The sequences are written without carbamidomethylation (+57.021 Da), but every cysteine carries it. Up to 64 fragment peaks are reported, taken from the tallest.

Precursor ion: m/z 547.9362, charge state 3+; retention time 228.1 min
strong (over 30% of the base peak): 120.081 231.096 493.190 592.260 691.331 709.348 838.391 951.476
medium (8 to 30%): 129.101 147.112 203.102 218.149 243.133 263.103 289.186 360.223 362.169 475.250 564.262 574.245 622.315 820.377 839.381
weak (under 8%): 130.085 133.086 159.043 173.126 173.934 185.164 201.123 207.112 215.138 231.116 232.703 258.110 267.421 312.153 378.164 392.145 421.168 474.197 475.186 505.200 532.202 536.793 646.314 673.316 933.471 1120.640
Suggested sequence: TEFDVVLESFDAAAK - near certain, 99%
Formula: C74H112N16O26; Theoretical neutral mass: 1640.7934 Da; Intensity explained: 88%; Bonds covered: 13 of 14; Measured neutral mass: 1640.787 Da
Interpreted peaks:
ion	m/z
y1	147.112
y2	218.149
y3	289.186
y4	360.223
y5	475.250
y6	622.315
y7	709.348
y8	838.391
y9	951.476
b2	231.096
b3	378.164
b4	493.190
b5	592.260
b6	691.331
y1-H2O	129.101
y1-NH3	130.085
y2-NH3	201.123
y8-H2O	820.377
b4-H2O	475.186
b5-H2O	574.245
b6-H2O	673.316
a2	203.102
a5	564.262
LE-CO internal	215.138
LE internal	243.133
DAA internal	258.110
FD internal	263.103
FDV internal	362.169
EFD internal	392.145
SFDA internal	421.168
imm F	120.081

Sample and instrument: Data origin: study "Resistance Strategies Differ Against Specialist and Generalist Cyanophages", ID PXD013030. Sample details: organism: Synechococcus; treatment: cyanophage infection. Digestion protease: trypsin. Mass spectrometer: Q Exactive. Fragmentation method: HCD.